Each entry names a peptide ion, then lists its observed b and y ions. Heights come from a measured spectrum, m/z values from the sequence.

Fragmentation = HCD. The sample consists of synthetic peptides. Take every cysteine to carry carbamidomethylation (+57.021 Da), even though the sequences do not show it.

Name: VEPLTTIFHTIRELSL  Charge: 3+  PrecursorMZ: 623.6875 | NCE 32
110.071 335 immonium H
132.102 144 y1
219.134 70 y2
229.118 724 b2
484.780 177 y8++
558.314 188 y9++
614.856 120 y10++
617.362 150 y5
665.380 231 y11++
715.904 999 y12++
730.446 212 y6
769.422 43 b13++
772.446 459 y13++
820.972 900 y14++
831.493 580 y7
968.552 588 y8
1115.621 660 y9
1228.705 151 y10
1329.753 117 y11
1430.800 52 y12

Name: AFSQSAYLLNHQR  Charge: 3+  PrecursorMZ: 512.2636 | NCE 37
175.119 213 y1
219.113 376 b2
220.622 30 y3++
277.643 40 y4++
303.178 276 y2
306.145 52 b3
334.185 95 y5++
390.727 161 y6++
440.236 367 y3
472.259 148 y7++
507.778 102 y8++
521.235 28 b5
551.294 162 y9++
554.279 876 y4
658.839 67 y11++
667.363 999 y5
780.448 767 y6
943.511 556 y7
1014.548 264 y8
1101.580 533 y9
1229.639 8 y10

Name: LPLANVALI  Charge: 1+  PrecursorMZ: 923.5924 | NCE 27
211.144 135 b2
316.223 31 y3
324.228 130 b3
395.265 179 b4
509.308 422 b5
600.372 39 y6
608.377 902 b6
679.414 999 b7
792.498 562 b8
810.508 112 y8